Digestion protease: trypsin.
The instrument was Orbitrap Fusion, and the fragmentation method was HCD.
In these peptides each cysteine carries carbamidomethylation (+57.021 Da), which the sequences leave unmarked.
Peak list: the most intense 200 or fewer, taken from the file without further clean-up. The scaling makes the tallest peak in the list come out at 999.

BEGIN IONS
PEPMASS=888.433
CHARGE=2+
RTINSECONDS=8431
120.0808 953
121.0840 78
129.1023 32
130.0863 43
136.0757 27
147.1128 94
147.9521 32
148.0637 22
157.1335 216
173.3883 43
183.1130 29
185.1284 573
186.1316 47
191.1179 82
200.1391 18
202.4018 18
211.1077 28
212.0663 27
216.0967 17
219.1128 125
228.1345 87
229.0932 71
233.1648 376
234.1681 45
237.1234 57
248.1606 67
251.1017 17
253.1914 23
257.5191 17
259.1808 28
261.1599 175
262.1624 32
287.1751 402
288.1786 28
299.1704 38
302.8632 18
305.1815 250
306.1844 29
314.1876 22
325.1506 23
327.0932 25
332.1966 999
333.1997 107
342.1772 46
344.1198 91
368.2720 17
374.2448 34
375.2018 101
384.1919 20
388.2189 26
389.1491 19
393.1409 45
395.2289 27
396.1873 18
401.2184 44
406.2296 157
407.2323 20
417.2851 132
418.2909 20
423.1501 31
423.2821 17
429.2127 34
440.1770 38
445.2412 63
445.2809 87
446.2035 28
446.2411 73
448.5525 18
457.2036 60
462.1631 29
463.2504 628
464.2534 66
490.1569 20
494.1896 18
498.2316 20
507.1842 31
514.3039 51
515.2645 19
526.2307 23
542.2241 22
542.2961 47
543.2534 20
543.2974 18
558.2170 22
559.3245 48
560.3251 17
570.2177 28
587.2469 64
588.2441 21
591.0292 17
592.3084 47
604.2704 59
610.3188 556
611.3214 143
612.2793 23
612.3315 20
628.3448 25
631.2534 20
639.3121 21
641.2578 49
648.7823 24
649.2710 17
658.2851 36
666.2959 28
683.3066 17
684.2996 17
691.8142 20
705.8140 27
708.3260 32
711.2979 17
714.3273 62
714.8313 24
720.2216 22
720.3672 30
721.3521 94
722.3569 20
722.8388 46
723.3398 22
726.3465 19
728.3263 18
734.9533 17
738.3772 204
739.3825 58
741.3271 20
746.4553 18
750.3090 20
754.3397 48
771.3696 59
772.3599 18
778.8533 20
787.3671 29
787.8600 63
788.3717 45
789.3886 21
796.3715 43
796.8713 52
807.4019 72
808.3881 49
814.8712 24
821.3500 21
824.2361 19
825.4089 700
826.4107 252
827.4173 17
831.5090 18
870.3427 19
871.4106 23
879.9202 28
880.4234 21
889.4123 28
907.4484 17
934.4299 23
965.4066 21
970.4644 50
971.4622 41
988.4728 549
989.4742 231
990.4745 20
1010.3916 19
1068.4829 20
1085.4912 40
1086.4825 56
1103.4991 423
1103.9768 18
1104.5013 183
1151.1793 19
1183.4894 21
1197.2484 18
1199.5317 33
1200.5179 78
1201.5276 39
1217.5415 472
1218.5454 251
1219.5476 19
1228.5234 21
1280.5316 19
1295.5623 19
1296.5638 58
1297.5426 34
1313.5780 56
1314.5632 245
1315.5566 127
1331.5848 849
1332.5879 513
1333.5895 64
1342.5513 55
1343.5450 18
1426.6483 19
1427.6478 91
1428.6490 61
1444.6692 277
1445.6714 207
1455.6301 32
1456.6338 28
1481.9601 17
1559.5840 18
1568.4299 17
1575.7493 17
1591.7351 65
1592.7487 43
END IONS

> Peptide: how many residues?
Residue count: 16.

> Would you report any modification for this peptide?
No.

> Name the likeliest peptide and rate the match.
LAFLNNDYSQFGTGTK, 99%

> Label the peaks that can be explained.
332.20 [b3], 120.08 [Imm-F], 1331.58 [y12], 825.41 [y8], 463.25 [y5], 185.13 [b2], 610.32 [y6], 988.47 [y9], 1332.59 [y12 isotope], 1217.54 [y11], 1103.50 [y10], 233.16 [internal FL-CO], 1444.67 [y13], 826.41 [y8 isotope], 1218.55 [y11 isotope], 305.18 [y3], 1314.56 [y12-NH3], 989.47 [y9 isotope], 157.13 [a2], 1445.67 [y13 isotope], 738.38 [y7], 1104.50 [y10 isotope], 261.16 [internal FL], 406.23 [y4], 611.32 [y6 isotope], 417.29 [a4], 1315.56 [y12-NH3 isotope], 219.11 [internal AF], 333.20 [b3 isotope], 375.20 [internal FLN], 147.11 [y1], 721.35 [y7-NH3], 344.12 [internal NND], 1427.65 [y13-NH3], 228.13 [internal LN], 445.28 [b4], 191.12 [internal AF-CO], 121.08 [Imm-F isotope], 1200.52 [y11-NH3], 446.24 [internal AFLN], 807.40 [y8-H2O], 229.09 [internal NN], 248.16 [y2], 464.25 [y5 isotope], 1591.74 [y14], 1333.59 [y12 2nd isotope], 445.24 [y5-H2O], 787.86 [y14-NH3++], 714.33 [y13-NH3++], 1428.65 [y13-NH3 isotope], 457.20 [internal LNND], 771.37 [b7-NH3], 739.38 [y7 isotope], 1313.58 [y12-H2O], 1086.48 [y10-NH3], 796.87 [y14++ isotope], 970.46 [y9-H2O], 808.39 [y8-NH3], 559.32 [b5], 542.30 [b5-NH3], 186.13 [b2 isotope], 592.31 [y6-H2O], 342.18 [internal LNN], 722.84 [y13++], 234.17 [internal FL-CO isotope], 393.14 [internal NDY], 796.37 [y14++], 1592.75 [y14 isotope], 130.09 [y1-NH3], 971.46 [y9-H2O isotope], 1085.49 [y10-H2O], 1201.53 [y11-NH3 isotope], 1199.53 [y11-H2O], 262.16 [internal FL isotope], 129.10 [y1-H2O], 507.18 [internal NNDY], 720.37 [y7-H2O], 306.18 [y3 isotope], 787.37 [y14-H2O++], 666.30 [y12++], 879.92 [p-NH3++], 136.08 [Imm-Y], 388.22 [y4-H2O], 714.83 [y13-NH3++ isotope], 526.23 [internal YSQF], 934.43 [b8-NH3], 314.19 [b3-H2O], 723.34 [y13++ isotope], 880.42 [p-NH3++ isotope], 407.23 [y4 isotope], 543.25 [y10-H2O++], 722.36 [y7-NH3 isotope], 418.29 [a4 isotope], 990.47 [y9 2nd isotope], 1219.55 [y11 2nd isotope], 1426.65 [y13-H2O], 543.30 [b5-NH3 isotope], 200.14 [internal LN-CO], 494.19 [internal DYSQ], 216.10 [internal SQ], 251.10 [internal YS], 827.42 [y8 2nd isotope], 560.33 [b5 isotope]

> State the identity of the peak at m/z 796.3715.
m/z 796.3715 is y14++: the last 14 residues (FLNNDYSQFGTGTK), charge 2+.